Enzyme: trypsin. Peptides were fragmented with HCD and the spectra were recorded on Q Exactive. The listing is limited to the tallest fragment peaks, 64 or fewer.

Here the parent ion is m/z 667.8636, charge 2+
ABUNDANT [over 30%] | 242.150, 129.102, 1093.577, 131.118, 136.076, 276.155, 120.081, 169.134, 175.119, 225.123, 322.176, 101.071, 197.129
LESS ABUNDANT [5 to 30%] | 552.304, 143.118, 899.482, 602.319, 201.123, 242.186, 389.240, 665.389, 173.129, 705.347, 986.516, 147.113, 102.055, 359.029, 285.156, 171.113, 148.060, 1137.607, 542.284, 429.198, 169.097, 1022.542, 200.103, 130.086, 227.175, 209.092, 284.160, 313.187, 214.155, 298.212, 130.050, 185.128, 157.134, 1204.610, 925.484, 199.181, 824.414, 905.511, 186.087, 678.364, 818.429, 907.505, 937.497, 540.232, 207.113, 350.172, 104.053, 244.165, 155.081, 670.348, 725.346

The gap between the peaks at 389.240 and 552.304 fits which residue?
gap=163.064; residue=tyrosine (Y); residue mass=163.063

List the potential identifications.
IQADEILYLKE
Confidence in the match: secure, 99%

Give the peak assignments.
- 148.060: y1 +E
- 276.155: y2 +K
- 389.240: y3 +L
- 552.304: y4 +Y
- 665.389: y5 +L
- 1022.542: y8 +DEI
- 1093.577: y9 +A
- 242.150: b2 +IQ
- 313.187: b3 +A
- 670.348: b6 +DEI
- 130.050: y1-H2O
- 1204.610: y10-NH3
- 602.319: y10-H2O^2
- 225.123: b2-NH3
- 540.232: b5-NH3
- 214.155: a2
- 429.198: internal ADEI
- 101.071: immonium Q
- 102.055: immonium E
- 136.076: immonium Y

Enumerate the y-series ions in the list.
y1, y2, y3, y4, y5, y8 and y9.